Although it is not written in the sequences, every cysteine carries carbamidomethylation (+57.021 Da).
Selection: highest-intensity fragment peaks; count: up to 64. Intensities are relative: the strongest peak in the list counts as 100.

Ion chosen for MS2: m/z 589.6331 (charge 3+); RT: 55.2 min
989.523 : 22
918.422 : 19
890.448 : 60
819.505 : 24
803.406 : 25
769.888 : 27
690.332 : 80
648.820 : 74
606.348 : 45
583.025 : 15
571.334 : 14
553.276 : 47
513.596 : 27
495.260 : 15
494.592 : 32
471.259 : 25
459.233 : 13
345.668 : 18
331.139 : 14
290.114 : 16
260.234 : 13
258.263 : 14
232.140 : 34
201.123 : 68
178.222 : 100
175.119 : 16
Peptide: DIK[+114.0429]GSYVSIHSSGFR
Match probability: 99%
Formula: C77H119N23O25
Monoisotopic mass: 1765.8747 Da
Error: +1.5 ppm
Matched intensity: 59%
Measured neutral mass: 1765.877 Da
Fragment annotation:
175.119,y1
201.123,a2
345.668,y6(2+)
471.259,b3
495.260,y9(2+)
513.596,y13(3+)
553.276,y5
648.820,y12(2+)
690.332,y6
769.888,y13(2+)
803.406,y7
890.448,y8
989.523,y9

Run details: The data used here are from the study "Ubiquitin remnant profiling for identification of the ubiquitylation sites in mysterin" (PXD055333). The material is from Homo sapiens. Conditions of this sample: strain: HEK293T; material: cells; genotype: mysterin RZ finger mutant (H4509A) overexpression; extract: K-ε-GG ubiquitin remnant peptide enrichment. Digestion enzyme: trypsin. Instrument: Orbitrap Fusion Lumos; fragmentation: HCD.